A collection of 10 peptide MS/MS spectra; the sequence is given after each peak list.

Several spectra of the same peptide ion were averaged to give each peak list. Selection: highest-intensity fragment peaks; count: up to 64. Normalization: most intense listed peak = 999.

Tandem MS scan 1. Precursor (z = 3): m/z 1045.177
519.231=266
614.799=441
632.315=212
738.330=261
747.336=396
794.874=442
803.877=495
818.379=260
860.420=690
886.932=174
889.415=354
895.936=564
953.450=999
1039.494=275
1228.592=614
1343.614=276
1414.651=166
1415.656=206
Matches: {"SQDVHTNGPVLDETILADPEIADAIENEK": "fairly confident, 90%"}
Peak assignments:
519.231=266 <y4>
614.799=441 <y11++>
632.315=212 <y5>
738.330=261 <b14-H2O++>
747.336=396 <b14++>
794.874=442 <b15-H2O++>
803.877=495 <b15++>
818.379=260 <y7>
860.420=690 <b16++>
886.932=174 <b17-H2O++>
889.415=354 <y8>
895.936=564 <b17++>
953.450=999 <b18++>
1039.494=275 <prec-NH3+++>
1228.592=614 <y11>
1343.614=276 <y12>
1414.651=166 <y13>
1415.656=206 <y13 isotope>

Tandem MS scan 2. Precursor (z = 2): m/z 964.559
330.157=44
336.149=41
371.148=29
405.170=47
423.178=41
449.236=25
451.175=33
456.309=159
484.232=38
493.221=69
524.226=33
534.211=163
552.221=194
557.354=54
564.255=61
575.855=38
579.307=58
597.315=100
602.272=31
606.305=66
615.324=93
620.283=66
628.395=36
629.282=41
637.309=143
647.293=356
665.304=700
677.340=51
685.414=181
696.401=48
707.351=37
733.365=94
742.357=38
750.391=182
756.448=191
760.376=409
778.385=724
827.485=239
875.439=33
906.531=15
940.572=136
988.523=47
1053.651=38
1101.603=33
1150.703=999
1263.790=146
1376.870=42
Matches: {"TAYSELLPILAAGATPLVK": "confident, 99%"}
Peak assignments:
330.157=44 <int. SEL>
336.149=41 <b3>
371.148=29 <unknown>
405.170=47 <b4-H2O>
423.178=41 <b4>
449.236=25 <unknown>
451.175=33 <int. AYSE>
456.309=159 <y4>
484.232=38 <unknown>
493.221=69 <int. YSEL>
524.226=33 <a5>
534.211=163 <b5-H2O>
552.221=194 <b5>
557.354=54 <y5>
564.255=61 <unknown>
575.855=38 <y12++>
579.307=58 <unknown>
597.315=100 <unknown>
602.272=31 <unknown>
606.305=66 <unknown>
615.324=93 <unknown>
620.283=66 <unknown>
628.395=36 <y6>
629.282=41 <unknown>
637.309=143 <a6>
647.293=356 <b6-H2O>
665.304=700 <b6>
677.340=51 <unknown>
685.414=181 <y7>
696.401=48 <unknown>
707.351=37 <unknown>
733.365=94 <unknown>
742.357=38 <unknown>
750.391=182 <a7>
756.448=191 <y8>
760.376=409 <b7-H2O>
778.385=724 <b7>
827.485=239 <y9>
875.439=33 <b8>
906.531=15 <unknown>
940.572=136 <y10>
988.523=47 <b9>
1053.651=38 <y11>
1101.603=33 <b10>
1150.703=999 <y12>
1263.790=146 <y13>
1376.870=42 <y14>

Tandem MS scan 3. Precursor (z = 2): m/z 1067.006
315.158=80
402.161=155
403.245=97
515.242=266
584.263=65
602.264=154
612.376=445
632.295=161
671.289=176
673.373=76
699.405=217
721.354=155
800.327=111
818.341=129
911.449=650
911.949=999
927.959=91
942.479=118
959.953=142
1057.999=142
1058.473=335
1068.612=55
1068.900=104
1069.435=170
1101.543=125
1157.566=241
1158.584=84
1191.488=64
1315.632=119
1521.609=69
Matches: {"TNDAISSESANTNESPILGGR": "fairly confident, 90%"}
Peak assignments:
315.158=80 <unknown>
402.161=155 <b4>
403.245=97 <unknown>
515.242=266 <b5>
584.263=65 <b6-H2O>
602.264=154 <b6>
612.376=445 <y6>
632.295=161 <unknown>
671.289=176 <b7-H2O>
673.373=76 <unknown>
699.405=217 <y7>
721.354=155 <unknown>
800.327=111 <b8-H2O>
818.341=129 <b8>
911.449=650 <unknown>
911.949=999 <unknown>
927.959=91 <unknown>
942.479=118 <y9>
959.953=142 <unknown>
1057.999=142 <prec-H2O++>
1058.473=335 <prec-NH3++>
1068.612=55 <unknown>
1068.900=104 <unknown>
1069.435=170 <unknown>
1101.543=125 <unknown>
1157.566=241 <y11>
1158.584=84 <y11 isotope>
1191.488=64 <b12>
1315.632=119 <y13>
1521.609=69 <b15>

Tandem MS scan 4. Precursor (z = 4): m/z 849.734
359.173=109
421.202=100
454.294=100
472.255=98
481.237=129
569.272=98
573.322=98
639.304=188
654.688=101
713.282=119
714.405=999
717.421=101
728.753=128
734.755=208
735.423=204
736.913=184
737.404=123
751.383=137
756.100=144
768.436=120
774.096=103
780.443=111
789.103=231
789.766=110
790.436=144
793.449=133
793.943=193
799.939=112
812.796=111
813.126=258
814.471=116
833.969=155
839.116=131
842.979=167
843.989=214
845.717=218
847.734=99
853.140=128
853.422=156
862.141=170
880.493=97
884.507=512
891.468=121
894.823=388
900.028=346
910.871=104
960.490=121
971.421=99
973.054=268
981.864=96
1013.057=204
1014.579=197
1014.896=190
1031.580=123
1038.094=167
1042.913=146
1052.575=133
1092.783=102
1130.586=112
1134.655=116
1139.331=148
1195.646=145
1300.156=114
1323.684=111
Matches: {"SAQGRFALEVALKTLVLFKEYFAVPYPLPK": "fairly confident, 90%"}
Peak assignments:
359.173=109 <unknown>
421.202=100 <int. KEY>
454.294=100 <y4>
472.255=98 <unknown>
481.237=129 <int. YFAV>
569.272=98 <unknown>
573.322=98 <unknown>
639.304=188 <unknown>
654.688=101 <unknown>
713.282=119 <unknown>
714.405=999 <y6>
717.421=101 <unknown>
728.753=128 <unknown>
734.755=208 <b20+++>
735.423=204 <unknown>
736.913=184 <b14++>
737.404=123 <b14++ isotope>
751.383=137 <unknown>
756.100=144 <y19+++>
768.436=120 <unknown>
774.096=103 <unknown>
780.443=111 <unknown>
789.103=231 <b21+++>
789.766=110 <unknown>
790.436=144 <unknown>
793.449=133 <b15++>
793.943=193 <b15++ isotope>
799.939=112 <y13++>
812.796=111 <y21+++>
813.126=258 <y21+++ isotope>
814.471=116 <unknown>
833.969=155 <b16-H2O++>
839.116=131 <unknown>
842.979=167 <b16++>
843.989=214 <unknown>
845.717=218 <unknown>
847.734=99 <unknown>
853.140=128 <unknown>
853.422=156 <unknown>
862.141=170 <unknown>
880.493=97 <unknown>
884.507=512 <y8>
891.468=121 <unknown>
894.823=388 <b24+++>
900.028=346 <unknown>
910.871=104 <unknown>
960.490=121 <b9>
971.421=99 <unknown>
973.054=268 <b18++>
981.864=96 <unknown>
1013.057=204 <y17++>
1014.579=197 <y9-NH3>
1014.896=190 <unknown>
1031.580=123 <y9>
1038.094=167 <unknown>
1042.913=146 <unknown>
1052.575=133 <unknown>
1092.783=102 <unknown>
1130.586=112 <b11>
1134.655=116 <unknown>
1139.331=148 <unknown>
1195.646=145 <unknown>
1300.156=114 <unknown>
1323.684=111 <y11>

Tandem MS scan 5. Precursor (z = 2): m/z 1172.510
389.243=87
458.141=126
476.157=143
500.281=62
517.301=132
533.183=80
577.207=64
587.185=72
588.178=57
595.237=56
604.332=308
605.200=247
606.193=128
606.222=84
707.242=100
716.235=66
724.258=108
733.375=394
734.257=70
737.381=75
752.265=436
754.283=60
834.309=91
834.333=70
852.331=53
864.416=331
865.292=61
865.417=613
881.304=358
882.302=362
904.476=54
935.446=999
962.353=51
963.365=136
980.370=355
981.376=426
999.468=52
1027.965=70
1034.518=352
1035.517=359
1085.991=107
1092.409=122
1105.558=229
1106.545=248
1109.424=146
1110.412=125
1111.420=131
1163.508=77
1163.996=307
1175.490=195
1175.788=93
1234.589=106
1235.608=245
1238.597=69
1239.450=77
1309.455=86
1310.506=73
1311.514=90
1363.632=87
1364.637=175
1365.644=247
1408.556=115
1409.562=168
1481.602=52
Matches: {"SSDGEEFEVEEAVAMESQ(deam)TIR": "confident, 99%"}
Peak assignments:
389.243=87 <y3>
458.141=126 <b5-H2O>
476.157=143 <b5>
500.281=62 <y4-H2O>
517.301=132 <unknown>
533.183=80 <unknown>
577.207=64 <a6>
587.185=72 <b6-H2O>
588.178=57 <unknown>
595.237=56 <unknown>
604.332=308 <unknown>
605.200=247 <b6>
606.193=128 <b6 isotope>
606.222=84 <unknown>
707.242=100 <unknown>
716.235=66 <unknown>
724.258=108 <unknown>
733.375=394 <unknown>
734.257=70 <b7-H2O>
737.381=75 <unknown>
752.265=436 <b7>
754.283=60 <unknown>
834.309=91 <unknown>
834.333=70 <unknown>
852.331=53 <unknown>
864.416=331 <unknown>
865.292=61 <unknown>
865.417=613 <y7>
881.304=358 <b8>
882.302=362 <b8 isotope>
904.476=54 <unknown>
935.446=999 <unknown>
962.353=51 <b9-H2O>
963.365=136 <unknown>
980.370=355 <b9>
981.376=426 <b9 isotope>
999.468=52 <y17++>
1027.965=70 <y18++>
1034.518=352 <unknown>
1035.517=359 <y9>
1085.991=107 <unknown>
1092.409=122 <unknown>
1105.558=229 <unknown>
1106.545=248 <y10>
1109.424=146 <b10>
1110.412=125 <b10 isotope>
1111.420=131 <b10 2nd isotope>
1163.508=77 <prec-H2O++>
1163.996=307 <prec-NH3++>
1175.490=195 <unknown>
1175.788=93 <unknown>
1234.589=106 <unknown>
1235.608=245 <y11>
1238.597=69 <unknown>
1239.450=77 <unknown>
1309.455=86 <b12>
1310.506=73 <unknown>
1311.514=90 <unknown>
1363.632=87 <unknown>
1364.637=175 <y12>
1365.644=247 <y12 isotope>
1408.556=115 <b13>
1409.562=168 <b13 isotope>
1481.602=52 <unknown>

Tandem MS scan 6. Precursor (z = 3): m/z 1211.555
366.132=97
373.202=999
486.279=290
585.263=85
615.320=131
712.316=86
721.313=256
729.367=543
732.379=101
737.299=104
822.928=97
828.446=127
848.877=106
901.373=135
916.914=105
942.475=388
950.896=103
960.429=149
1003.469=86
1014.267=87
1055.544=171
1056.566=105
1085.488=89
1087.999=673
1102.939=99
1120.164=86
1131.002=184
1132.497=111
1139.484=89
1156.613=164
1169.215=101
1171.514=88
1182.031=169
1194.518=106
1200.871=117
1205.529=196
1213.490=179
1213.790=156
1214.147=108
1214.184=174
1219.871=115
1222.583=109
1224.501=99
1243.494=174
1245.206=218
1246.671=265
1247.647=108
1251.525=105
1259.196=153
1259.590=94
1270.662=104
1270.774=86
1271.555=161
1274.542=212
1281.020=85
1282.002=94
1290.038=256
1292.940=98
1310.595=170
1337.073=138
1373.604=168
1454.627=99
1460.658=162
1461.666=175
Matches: {"SPTIDADNSIADATSPSASNC(cam)ESANTLNVNELPEK": "fairly confident, 90%"}
Peak assignments:
366.132=97 <unknown>
373.202=999 <y3>
486.279=290 <y4>
585.263=85 <b6>
615.320=131 <y5>
712.316=86 <y6-NH3>
721.313=256 <unknown>
729.367=543 <y6>
732.379=101 <unknown>
737.299=104 <unknown>
822.928=97 <unknown>
828.446=127 <y7>
848.877=106 <unknown>
901.373=135 <b9>
916.914=105 <unknown>
942.475=388 <y8>
950.896=103 <y17-H2O++>
960.429=149 <unknown>
1003.469=86 <unknown>
1014.267=87 <unknown>
1055.544=171 <y9>
1056.566=105 <y9 isotope>
1085.488=89 <b11>
1087.999=673 <unknown>
1102.939=99 <unknown>
1120.164=86 <unknown>
1131.002=184 <y21++>
1132.497=111 <unknown>
1139.484=89 <unknown>
1156.613=164 <y10>
1169.215=101 <unknown>
1171.514=88 <unknown>
1182.031=169 <unknown>
1194.518=106 <unknown>
1200.871=117 <unknown>
1205.529=196 <prec-H2O+++>
1213.490=179 <unknown>
1213.790=156 <unknown>
1214.147=108 <unknown>
1214.184=174 <unknown>
1219.871=115 <unknown>
1222.583=109 <unknown>
1224.501=99 <unknown>
1243.494=174 <unknown>
1245.206=218 <unknown>
1246.671=265 <unknown>
1247.647=108 <unknown>
1251.525=105 <unknown>
1259.196=153 <unknown>
1259.590=94 <unknown>
1270.662=104 <y11>
1270.774=86 <unknown>
1271.555=161 <b13>
1274.542=212 <y24++>
1281.020=85 <unknown>
1282.002=94 <unknown>
1290.038=256 <unknown>
1292.940=98 <unknown>
1310.595=170 <unknown>
1337.073=138 <unknown>
1373.604=168 <unknown>
1454.627=99 <unknown>
1460.658=162 <unknown>
1461.666=175 <unknown>

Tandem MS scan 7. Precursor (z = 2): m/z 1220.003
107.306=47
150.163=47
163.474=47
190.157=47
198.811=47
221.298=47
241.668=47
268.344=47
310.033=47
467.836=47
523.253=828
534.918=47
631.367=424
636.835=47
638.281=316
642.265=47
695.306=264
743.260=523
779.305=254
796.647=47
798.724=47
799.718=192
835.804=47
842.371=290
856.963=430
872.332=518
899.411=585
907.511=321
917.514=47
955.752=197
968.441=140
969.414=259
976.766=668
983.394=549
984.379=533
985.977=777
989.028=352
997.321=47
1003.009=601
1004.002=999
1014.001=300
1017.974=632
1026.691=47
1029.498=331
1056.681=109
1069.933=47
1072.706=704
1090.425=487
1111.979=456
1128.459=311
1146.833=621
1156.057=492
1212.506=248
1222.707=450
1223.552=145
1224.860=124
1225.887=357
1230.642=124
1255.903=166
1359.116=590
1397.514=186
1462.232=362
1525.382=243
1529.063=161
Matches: {"SGGGGGFGDSGFGGQSGGGGGFGDSGFGR": "fairly confident, 90%"}
Peak assignments:
107.306=47 <unknown>
150.163=47 <unknown>
163.474=47 <unknown>
190.157=47 <unknown>
198.811=47 <unknown>
221.298=47 <unknown>
241.668=47 <unknown>
268.344=47 <unknown>
310.033=47 <unknown>
467.836=47 <unknown>
523.253=828 <y5>
534.918=47 <unknown>
631.367=424 <unknown>
636.835=47 <unknown>
638.281=316 <y6>
642.265=47 <unknown>
695.306=264 <y7>
743.260=523 <unknown>
779.305=254 <b10>
796.647=47 <unknown>
798.724=47 <unknown>
799.718=192 <unknown>
835.804=47 <unknown>
842.371=290 <y8>
856.963=430 <unknown>
872.332=518 <unknown>
899.411=585 <y9>
907.511=321 <unknown>
917.514=47 <unknown>
955.752=197 <unknown>
968.441=140 <unknown>
969.414=259 <unknown>
976.766=668 <unknown>
983.394=549 <b12>
984.379=533 <unknown>
985.977=777 <unknown>
989.028=352 <unknown>
997.321=47 <unknown>
1003.009=601 <unknown>
1004.002=999 <unknown>
1014.001=300 <unknown>
1017.974=632 <unknown>
1026.691=47 <unknown>
1029.498=331 <unknown>
1056.681=109 <unknown>
1069.933=47 <unknown>
1072.706=704 <unknown>
1090.425=487 <unknown>
1111.979=456 <unknown>
1128.459=311 <unknown>
1146.833=621 <unknown>
1156.057=492 <unknown>
1212.506=248 <unknown>
1222.707=450 <unknown>
1223.552=145 <unknown>
1224.860=124 <unknown>
1225.887=357 <unknown>
1230.642=124 <unknown>
1255.903=166 <unknown>
1359.116=590 <unknown>
1397.514=186 <unknown>
1462.232=362 <unknown>
1525.382=243 <unknown>
1529.063=161 <unknown>

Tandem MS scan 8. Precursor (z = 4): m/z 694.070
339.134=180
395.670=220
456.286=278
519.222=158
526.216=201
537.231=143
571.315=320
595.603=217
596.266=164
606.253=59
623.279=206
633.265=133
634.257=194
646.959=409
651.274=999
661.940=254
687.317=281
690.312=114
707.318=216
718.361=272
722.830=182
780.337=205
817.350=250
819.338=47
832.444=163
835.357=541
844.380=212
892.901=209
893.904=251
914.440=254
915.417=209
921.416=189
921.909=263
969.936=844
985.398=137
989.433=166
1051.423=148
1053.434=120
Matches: {"SHNPTNPSPGPGADAPPKPSC(cam)PFC(cam)AGR": "fairly confident, 90%"}
Peak assignments:
339.134=180 <b3>
395.670=220 <unknown>
456.286=278 <unknown>
519.222=158 <b5-H2O>
526.216=201 <y9++>
537.231=143 <b5>
571.315=320 <unknown>
595.603=217 <y17+++>
596.266=164 <unknown>
606.253=59 <unknown>
623.279=206 <a6>
633.265=133 <b6-H2O>
634.257=194 <b6-NH3>
646.959=409 <y19+++>
651.274=999 <b6>
661.940=254 <unknown>
687.317=281 <y12++>
690.312=114 <unknown>
707.318=216 <y6>
718.361=272 <unknown>
722.830=182 <y13++>
780.337=205 <y14++>
817.350=250 <b8-H2O>
819.338=47 <unknown>
832.444=163 <unknown>
835.357=541 <b8>
844.380=212 <y16++>
892.901=209 <y17++>
893.904=251 <unknown>
914.440=254 <unknown>
915.417=209 <unknown>
921.416=189 <y18++>
921.909=263 <y18++ isotope>
969.936=844 <y19++>
985.398=137 <unknown>
989.433=166 <b10>
1051.423=148 <y9>
1053.434=120 <unknown>

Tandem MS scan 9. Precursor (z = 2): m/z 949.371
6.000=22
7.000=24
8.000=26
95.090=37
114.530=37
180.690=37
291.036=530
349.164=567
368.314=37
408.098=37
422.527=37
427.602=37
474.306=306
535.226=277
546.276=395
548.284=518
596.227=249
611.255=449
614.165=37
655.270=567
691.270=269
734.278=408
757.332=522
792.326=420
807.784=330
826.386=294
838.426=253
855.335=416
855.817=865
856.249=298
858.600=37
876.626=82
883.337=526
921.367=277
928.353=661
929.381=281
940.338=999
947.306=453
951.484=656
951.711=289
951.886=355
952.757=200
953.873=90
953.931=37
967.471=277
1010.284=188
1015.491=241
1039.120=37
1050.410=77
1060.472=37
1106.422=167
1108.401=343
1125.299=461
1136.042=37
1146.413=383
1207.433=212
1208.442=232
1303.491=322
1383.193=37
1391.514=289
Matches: {"TSGETSQTEEDHSC(cam)SKD": "fairly confident, 90%"}
Peak assignments:
6.000=22 <unknown>
7.000=24 <unknown>
8.000=26 <unknown>
95.090=37 <unknown>
114.530=37 <unknown>
180.690=37 <unknown>
291.036=530 <unknown>
349.164=567 <y3>
368.314=37 <unknown>
408.098=37 <unknown>
422.527=37 <unknown>
427.602=37 <unknown>
474.306=306 <unknown>
535.226=277 <unknown>
546.276=395 <unknown>
548.284=518 <unknown>
596.227=249 <y5>
611.255=449 <unknown>
614.165=37 <unknown>
655.270=567 <unknown>
691.270=269 <b7>
734.278=408 <unknown>
757.332=522 <unknown>
792.326=420 <b8>
807.784=330 <unknown>
826.386=294 <unknown>
838.426=253 <unknown>
855.335=416 <y15++>
855.817=865 <unknown>
856.249=298 <unknown>
858.600=37 <unknown>
876.626=82 <unknown>
883.337=526 <unknown>
921.367=277 <b9>
928.353=661 <unknown>
929.381=281 <unknown>
940.338=999 <prec-H2O++>
947.306=453 <unknown>
951.484=656 <unknown>
951.711=289 <unknown>
951.886=355 <unknown>
952.757=200 <unknown>
953.873=90 <unknown>
953.931=37 <unknown>
967.471=277 <unknown>
1010.284=188 <unknown>
1015.491=241 <unknown>
1039.120=37 <unknown>
1050.410=77 <b10>
1060.472=37 <unknown>
1106.422=167 <unknown>
1108.401=343 <unknown>
1125.299=461 <unknown>
1136.042=37 <unknown>
1146.413=383 <unknown>
1207.433=212 <y10>
1208.442=232 <y10 isotope>
1303.491=322 <unknown>
1383.193=37 <unknown>
1391.514=289 <unknown>

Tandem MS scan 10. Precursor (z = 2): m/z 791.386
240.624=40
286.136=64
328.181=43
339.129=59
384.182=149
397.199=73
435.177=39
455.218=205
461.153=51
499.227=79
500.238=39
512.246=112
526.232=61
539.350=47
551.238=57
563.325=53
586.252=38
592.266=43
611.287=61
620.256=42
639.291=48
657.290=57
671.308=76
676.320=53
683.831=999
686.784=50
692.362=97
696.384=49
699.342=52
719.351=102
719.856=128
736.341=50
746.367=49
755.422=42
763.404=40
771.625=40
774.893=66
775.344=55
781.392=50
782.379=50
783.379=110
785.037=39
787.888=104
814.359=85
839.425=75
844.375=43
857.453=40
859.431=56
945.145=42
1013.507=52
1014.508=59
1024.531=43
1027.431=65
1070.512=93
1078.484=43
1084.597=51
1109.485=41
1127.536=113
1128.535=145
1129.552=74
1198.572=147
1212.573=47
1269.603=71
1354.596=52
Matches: {"SGAPAAGGSSFEQFLR": "confident, 99%"}
Peak assignments:
240.624=40 <unknown>
286.136=64 <unknown>
328.181=43 <unknown>
339.129=59 <unknown>
384.182=149 <b5>
397.199=73 <unknown>
435.177=39 <unknown>
455.218=205 <b6>
461.153=51 <unknown>
499.227=79 <unknown>
500.238=39 <unknown>
512.246=112 <b7>
526.232=61 <unknown>
539.350=47 <unknown>
551.238=57 <unknown>
563.325=53 <y4>
586.252=38 <unknown>
592.266=43 <unknown>
611.287=61 <unknown>
620.256=42 <unknown>
639.291=48 <unknown>
657.290=57 <unknown>
671.308=76 <unknown>
676.320=53 <unknown>
683.831=999 <y13++>
686.784=50 <unknown>
692.362=97 <y5>
696.384=49 <unknown>
699.342=52 <unknown>
719.351=102 <y14++>
719.856=128 <y14++ isotope>
736.341=50 <unknown>
746.367=49 <unknown>
755.422=42 <unknown>
763.404=40 <unknown>
771.625=40 <unknown>
774.893=66 <unknown>
775.344=55 <unknown>
781.392=50 <unknown>
782.379=50 <prec-H2O++>
783.379=110 <unknown>
785.037=39 <unknown>
787.888=104 <unknown>
814.359=85 <unknown>
839.425=75 <y6>
844.375=43 <unknown>
857.453=40 <unknown>
859.431=56 <unknown>
945.145=42 <unknown>
1013.507=52 <unknown>
1014.508=59 <unknown>
1024.531=43 <unknown>
1027.431=65 <unknown>
1070.512=93 <y9>
1078.484=43 <unknown>
1084.597=51 <unknown>
1109.485=41 <unknown>
1127.536=113 <y10>
1128.535=145 <y10 isotope>
1129.552=74 <y10 2nd isotope>
1198.572=147 <y11>
1212.573=47 <unknown>
1269.603=71 <y12>
1354.596=52 <unknown>

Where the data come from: Species sampled: Zea mays. Fragmentation: CID.